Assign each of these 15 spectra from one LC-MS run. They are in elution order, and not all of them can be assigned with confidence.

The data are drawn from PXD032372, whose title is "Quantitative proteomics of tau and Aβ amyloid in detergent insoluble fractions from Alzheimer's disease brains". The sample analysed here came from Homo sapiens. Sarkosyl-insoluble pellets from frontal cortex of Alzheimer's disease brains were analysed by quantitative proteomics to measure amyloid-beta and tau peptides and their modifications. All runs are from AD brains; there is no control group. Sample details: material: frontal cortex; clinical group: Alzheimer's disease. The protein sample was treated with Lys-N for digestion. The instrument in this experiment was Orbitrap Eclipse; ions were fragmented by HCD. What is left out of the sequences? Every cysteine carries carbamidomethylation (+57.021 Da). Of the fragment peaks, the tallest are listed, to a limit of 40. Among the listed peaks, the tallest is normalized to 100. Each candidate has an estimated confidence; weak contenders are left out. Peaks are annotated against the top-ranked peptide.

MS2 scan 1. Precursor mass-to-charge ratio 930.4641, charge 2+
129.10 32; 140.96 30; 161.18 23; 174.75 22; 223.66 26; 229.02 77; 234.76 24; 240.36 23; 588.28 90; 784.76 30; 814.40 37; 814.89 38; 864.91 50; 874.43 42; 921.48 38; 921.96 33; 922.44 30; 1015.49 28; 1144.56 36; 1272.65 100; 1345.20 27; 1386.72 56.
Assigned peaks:
y5: 588.28
y12: 1386.72
b9: 1015.49
b10: 1144.56
b11: 1272.65
b14++: 814.40
b15++: 864.91
p-H2O++: 921.48
p-NH3++: 921.96
Likeliest peptide: KESEPKQSTEKPEETL - 90%
Modified residues: none | Calculated mass: 1858.9160 Da | Explained intensity: 53% | Bonds covered: 6 of 15 | Order taken from the database: K1-E4, P5-T9, P12-E14

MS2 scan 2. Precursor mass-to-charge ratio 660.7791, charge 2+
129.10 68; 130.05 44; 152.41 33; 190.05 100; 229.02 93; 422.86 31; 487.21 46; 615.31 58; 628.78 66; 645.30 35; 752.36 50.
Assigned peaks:
y4: 487.21
y5: 615.31
y6: 752.36
b1: 190.05
y1-NH3: 130.05
Likeliest peptide: [Acetyl]-M[Oxidation]ESYHKPDQQ - 90%
Modified residues: acetylation on the N-terminus and oxidation on M1 | Calculated mass: 1319.5452 Da | Explained intensity: 48% | Bonds covered: 4 of 9 | Order taken from the database: E2-Y4, P7-Q10

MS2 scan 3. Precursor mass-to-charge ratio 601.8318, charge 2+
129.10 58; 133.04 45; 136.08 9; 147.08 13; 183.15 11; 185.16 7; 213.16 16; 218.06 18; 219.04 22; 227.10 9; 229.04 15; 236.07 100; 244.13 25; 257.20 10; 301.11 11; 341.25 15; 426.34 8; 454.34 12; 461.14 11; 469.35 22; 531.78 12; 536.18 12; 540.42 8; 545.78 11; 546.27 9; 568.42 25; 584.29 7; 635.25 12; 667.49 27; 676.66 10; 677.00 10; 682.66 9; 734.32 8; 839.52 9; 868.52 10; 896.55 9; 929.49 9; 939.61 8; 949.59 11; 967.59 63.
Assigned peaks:
y2: 236.07
y6: 536.18
y7: 635.25
y8: 734.32
b2: 257.20
b4: 469.35
b5: 568.42
b6: 667.49
b8: 839.52
b9: 896.55
b10: 967.59
y2-H2O: 218.06
y5-H2O: 461.14
b10-H2O: 949.59
int LV-CO: 185.16
int LV: 213.16
int GDGA: 301.11
int KLV: 341.25
immonium C(cam): 133.04
Likeliest peptide: KKLVVVGDGACG - 99%
Modified residues: only the fixed ones | Calculated mass: 1201.6489 Da | Explained intensity: 60% | Bonds covered: 7 of 11 | Order taken from the database: L3-V4, G7-D8, C11-G12

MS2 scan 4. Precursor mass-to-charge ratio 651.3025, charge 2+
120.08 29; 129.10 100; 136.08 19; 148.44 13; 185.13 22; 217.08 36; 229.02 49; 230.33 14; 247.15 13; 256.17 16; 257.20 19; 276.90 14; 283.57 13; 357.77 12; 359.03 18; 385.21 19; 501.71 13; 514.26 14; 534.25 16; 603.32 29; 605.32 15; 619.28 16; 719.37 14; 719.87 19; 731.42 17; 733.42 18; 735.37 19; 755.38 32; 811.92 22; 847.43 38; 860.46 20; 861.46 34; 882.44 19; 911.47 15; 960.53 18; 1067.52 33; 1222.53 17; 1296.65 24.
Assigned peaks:
b2: 257.20
b6: 735.37
b7: 882.44
b9: 1067.52
b9++: 534.25
y2-H2O: 217.08
b5-NH3: 603.32
immonium F: 120.08
Likeliest peptide: KKFSEDFGQES - 90%
Modified residues: none | Calculated mass: 1300.5935 Da | Explained intensity: 23% | Bonds covered: 4 of 10 | Order taken from the database: F3-D6, G8-Q9, E10-S11

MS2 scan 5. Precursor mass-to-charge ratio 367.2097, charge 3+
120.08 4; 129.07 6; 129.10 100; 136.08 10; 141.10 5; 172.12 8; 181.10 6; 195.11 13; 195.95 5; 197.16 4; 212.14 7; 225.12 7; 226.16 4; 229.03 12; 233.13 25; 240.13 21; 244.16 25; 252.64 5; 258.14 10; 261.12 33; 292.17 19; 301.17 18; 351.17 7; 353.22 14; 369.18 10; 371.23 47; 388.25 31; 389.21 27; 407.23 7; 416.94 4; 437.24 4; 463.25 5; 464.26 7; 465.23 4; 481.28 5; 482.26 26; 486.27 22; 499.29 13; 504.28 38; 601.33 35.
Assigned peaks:
y2: 244.16
y3: 407.23
y4: 504.28
y4++: 252.64
y5: 601.33
y5++: 301.17
y8++: 486.27
b2: 258.14
b3: 371.23
b4: 499.29
y2-H2O: 226.16
b2-H2O: 240.13
b3-H2O: 353.22
b4-H2O: 481.28
b4-NH3: 482.26
int PP: 195.11
int PY-CO: 233.13
int PY: 261.12
int YK: 292.17
immonium Y: 136.08
Likeliest peptide: KEIQPPYKP - 99%
Modified residues: none | Calculated mass: 1098.6073 Da | Explained intensity: 60% | Bonds covered: 7 of 8 | Order taken from the database: K8-P9

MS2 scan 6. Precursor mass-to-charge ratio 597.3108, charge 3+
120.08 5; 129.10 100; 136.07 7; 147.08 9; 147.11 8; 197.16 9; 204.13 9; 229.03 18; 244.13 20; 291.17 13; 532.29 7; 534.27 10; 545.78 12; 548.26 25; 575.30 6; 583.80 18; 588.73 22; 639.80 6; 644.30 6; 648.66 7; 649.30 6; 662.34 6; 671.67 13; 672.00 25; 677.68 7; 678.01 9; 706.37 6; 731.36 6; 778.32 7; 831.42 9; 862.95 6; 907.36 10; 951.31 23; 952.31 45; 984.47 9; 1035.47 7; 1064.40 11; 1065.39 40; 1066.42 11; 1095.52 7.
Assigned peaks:
y6: 778.32
y7: 907.36
y8: 1035.47
y12++: 731.36
y14++: 831.42
Likeliest peptide: KSLLALEKEEEEERS - 90%
Modified residues: none | Calculated mass: 1788.9105 Da | Explained intensity: 7% | Bonds covered: 5 of 14 | Order taken from the database: S2-L3, L4-E7, E10-S15

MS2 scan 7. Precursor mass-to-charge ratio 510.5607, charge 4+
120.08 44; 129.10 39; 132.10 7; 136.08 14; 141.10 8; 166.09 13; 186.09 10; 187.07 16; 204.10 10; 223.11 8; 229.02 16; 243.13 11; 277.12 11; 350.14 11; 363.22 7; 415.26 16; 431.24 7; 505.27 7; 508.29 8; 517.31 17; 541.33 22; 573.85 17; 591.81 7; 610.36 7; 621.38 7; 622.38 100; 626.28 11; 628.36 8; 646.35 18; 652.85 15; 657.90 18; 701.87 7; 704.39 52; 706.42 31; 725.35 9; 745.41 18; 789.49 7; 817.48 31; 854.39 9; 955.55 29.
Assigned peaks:
y10++: 573.85
y11++: 622.38
y11+++: 415.26
y12++: 657.90
y13++: 706.42
b6++: 363.22
b5-H2O: 610.36
Likeliest peptide: KRLETPAPQVPARRLLPP - 60% or anything else - 40%
Another precursor seems to contribute: KHLEINPDHPIVETLRQ (4+), giving b4 508.29, y4 517.31, y5 646.35, y6 745.41, y8 955.55

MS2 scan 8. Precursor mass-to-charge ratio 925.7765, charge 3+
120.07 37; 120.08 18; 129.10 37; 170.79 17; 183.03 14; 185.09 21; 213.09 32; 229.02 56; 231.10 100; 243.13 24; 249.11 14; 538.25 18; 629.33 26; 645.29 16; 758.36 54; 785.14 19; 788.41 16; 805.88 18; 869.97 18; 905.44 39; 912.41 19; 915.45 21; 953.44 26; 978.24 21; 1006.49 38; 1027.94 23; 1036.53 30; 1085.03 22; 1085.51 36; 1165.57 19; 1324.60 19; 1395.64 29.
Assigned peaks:
y1: 120.07
y2: 249.11
y11: 1165.57
b6: 629.33
b7: 758.36
b8: 905.44
b9: 1006.49
b13: 1324.60
b14: 1395.64
b16++: 805.88
b21++: 1085.03
y2-H2O: 231.10
b10-H2O++: 538.25
b18-NH3++: 912.41
int LE: 243.13
immonium F: 120.08
Likeliest peptide: KSENGLEFTSSGSANTETTKVTGSLET - 90%
Modified residues: none | Calculated mass: 2774.3094 Da | Explained intensity: 55% | Bonds covered: 10 of 26 | Order taken from the database: K1-L6, S10-S13, N15-T16, E17-V21, T22-L25

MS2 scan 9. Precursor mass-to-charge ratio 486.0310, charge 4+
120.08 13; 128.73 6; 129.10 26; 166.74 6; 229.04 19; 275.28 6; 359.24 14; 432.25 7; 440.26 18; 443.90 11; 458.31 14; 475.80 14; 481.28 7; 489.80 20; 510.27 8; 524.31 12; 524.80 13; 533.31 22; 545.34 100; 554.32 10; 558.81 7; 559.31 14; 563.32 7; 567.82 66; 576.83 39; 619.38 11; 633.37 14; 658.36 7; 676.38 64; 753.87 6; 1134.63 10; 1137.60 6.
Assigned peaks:
y3: 359.24
y4: 458.31
y5: 545.34
y6: 676.38
b8++: 440.26
b9++: 489.80
b10++: 533.31
b11++: 576.83
b12++: 633.37
y6-H2O: 658.36
b9-NH3++: 481.28
b10-H2O++: 524.31
b10-NH3++: 524.80
b11-H2O: 1134.63
b11-H2O++: 567.82
Likeliest peptide: KPQGRVVNVSSIMSVRAL - 90%
Modified residues: none | Calculated mass: 1940.0989 Da | Explained intensity: 71% | Bonds covered: 8 of 17 | Order taken from the database: K1-N8, R16-L18

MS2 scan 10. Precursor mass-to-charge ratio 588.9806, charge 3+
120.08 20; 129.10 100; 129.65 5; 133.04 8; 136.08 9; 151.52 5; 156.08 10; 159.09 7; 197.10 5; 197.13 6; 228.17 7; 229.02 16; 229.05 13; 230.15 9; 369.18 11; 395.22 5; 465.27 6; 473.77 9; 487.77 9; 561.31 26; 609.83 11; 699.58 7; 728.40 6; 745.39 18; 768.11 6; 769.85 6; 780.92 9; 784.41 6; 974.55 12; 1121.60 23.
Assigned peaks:
b2: 228.17
b9: 974.55
b9++: 487.77
b10: 1121.60
b10++: 561.31
b11++: 609.83
b14++: 745.39
b15++: 780.92
int PVGD: 369.18
immonium F: 120.08
Likeliest peptide: KVVARGSFEFPVGDAVS - 90%
Modified residues: none | Calculated mass: 1763.9206 Da | Explained intensity: 37% | Bonds covered: 6 of 16 | Order taken from the database: K1-V2, V3-E9, V12-D14, V16-S17

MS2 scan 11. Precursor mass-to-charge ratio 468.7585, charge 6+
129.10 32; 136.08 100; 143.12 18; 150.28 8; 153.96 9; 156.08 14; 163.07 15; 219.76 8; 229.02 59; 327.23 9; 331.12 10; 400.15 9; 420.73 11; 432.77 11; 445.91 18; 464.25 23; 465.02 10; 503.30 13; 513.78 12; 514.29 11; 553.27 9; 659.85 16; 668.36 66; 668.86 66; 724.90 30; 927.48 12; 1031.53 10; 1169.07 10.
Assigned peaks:
y1: 156.08
y7++: 420.73
y8: 927.48
y8++: 464.25
y9++: 513.78
b9++: 503.30
b13++: 668.36
b13+++: 445.91
b14++: 724.90
b13-NH3++: 659.85
immonium Y: 136.08
b13++ iso1: 668.86
Likeliest peptide: KNLRVGSHITGGDIYGIVSENSLIKH - 90%
Modified residues: none | Calculated mass: 2806.5090 Da | Explained intensity: 61% | Bonds covered: 7 of 25 | Order taken from the database: K1-I9, T10-D13, Y15-I17, E20-K25

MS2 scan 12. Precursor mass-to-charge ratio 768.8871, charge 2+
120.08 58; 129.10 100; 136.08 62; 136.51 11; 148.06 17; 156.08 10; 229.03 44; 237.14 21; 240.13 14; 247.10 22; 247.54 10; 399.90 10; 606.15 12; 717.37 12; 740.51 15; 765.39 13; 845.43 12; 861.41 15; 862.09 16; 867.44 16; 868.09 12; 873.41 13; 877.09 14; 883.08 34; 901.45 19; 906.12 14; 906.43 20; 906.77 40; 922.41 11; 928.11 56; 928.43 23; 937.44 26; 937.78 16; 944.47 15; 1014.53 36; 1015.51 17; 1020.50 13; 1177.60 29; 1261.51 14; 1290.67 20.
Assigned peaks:
y2: 247.10
b9: 901.45
b10: 1014.53
b11: 1177.60
b12: 1290.67
immonium F: 120.08
immonium Y: 136.08
Likeliest peptide: KGTEPPFSGIYLNN - 90%
Modified residues: none | Calculated mass: 1535.7620 Da | Explained intensity: 26% | Bonds covered: 4 of 13 | Order taken from the database: K1-G9

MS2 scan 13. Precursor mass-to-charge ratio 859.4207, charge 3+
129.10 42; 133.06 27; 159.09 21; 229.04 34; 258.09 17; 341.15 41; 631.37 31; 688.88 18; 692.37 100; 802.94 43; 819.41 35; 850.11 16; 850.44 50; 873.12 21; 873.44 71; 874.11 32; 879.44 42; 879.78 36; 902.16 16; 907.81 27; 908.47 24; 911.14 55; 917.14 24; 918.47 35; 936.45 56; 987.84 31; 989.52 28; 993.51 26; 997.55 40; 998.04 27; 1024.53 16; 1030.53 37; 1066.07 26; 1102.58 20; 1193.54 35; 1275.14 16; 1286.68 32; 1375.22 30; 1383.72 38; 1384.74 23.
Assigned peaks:
y6: 819.41
y7: 918.47
y8: 989.52
y9: 1102.58
y11: 1286.68
y12: 1383.72
y12++: 692.37
b7: 936.45
b9: 1193.54
b15++: 879.44
immonium W: 159.09
Likeliest peptide: KIETDYWPCPPSLAVVETEWR - 90%
Modified residues: only the fixed ones | Calculated mass: 2575.2417 Da | Explained intensity: 33% | Bonds covered: 7 of 20 | Order taken from the database: K1-W7, P8-C9, P11-S12, V16-R21

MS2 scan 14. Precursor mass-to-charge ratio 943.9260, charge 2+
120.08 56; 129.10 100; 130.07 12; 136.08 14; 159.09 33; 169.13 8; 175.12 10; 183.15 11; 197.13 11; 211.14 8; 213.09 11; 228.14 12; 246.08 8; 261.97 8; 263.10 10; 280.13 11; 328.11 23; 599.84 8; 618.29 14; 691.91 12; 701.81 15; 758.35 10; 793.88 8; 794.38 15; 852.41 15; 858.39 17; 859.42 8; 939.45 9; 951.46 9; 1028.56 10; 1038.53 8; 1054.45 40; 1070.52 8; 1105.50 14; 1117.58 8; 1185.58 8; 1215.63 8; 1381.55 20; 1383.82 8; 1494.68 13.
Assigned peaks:
y2: 280.13
b5: 618.29
b7: 852.41
b9: 1054.45
b12: 1381.55
y2-NH3: 263.10
int DPD: 328.11
immonium F: 120.08
Likeliest peptide: KTCDISFSDPDDLLNF - 90%
Modified residues: only the fixed ones | Calculated mass: 1885.8404 Da | Explained intensity: 30% | Bonds covered: 5 of 15 | Order taken from the database: K1-I5, S6-F7, S8-D9, P10-D12, N15-F16

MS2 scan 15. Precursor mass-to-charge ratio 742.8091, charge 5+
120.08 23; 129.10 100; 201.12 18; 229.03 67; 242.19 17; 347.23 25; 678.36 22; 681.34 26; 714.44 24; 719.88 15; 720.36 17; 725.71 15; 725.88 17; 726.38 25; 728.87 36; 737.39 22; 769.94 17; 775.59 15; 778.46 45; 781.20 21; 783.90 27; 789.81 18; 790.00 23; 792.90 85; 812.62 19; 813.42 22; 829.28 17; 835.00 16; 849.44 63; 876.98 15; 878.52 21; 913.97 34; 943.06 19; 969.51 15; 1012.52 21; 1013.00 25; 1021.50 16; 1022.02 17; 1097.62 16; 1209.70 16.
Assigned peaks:
y3: 347.23
y13++: 714.44
y14++: 778.46
y15++: 835.00
y16++: 878.52
b9: 1097.62
b11++: 678.36
b12++: 728.87
b13++: 792.90
b14++: 849.44
b15++: 913.97
b17++: 1021.50
b17+++: 681.34
y2-H2O: 201.12
y14-NH3++: 769.94
b12-H2O++: 719.88
b12-NH3++: 720.36
b13-H2O++: 783.90
b17-H2O++: 1012.52
b17-NH3++: 1013.00
int IK: 242.19
Likeliest peptide: KSELNRLQQEETQLEQSIQAGRVQLETIIKSL - 90%
Modified residues: none | Calculated mass: 3709.0010 Da | Explained intensity: 55% | Bonds covered: 11 of 31 | Order taken from the database: K1-Q9, A20-I29, K30-L32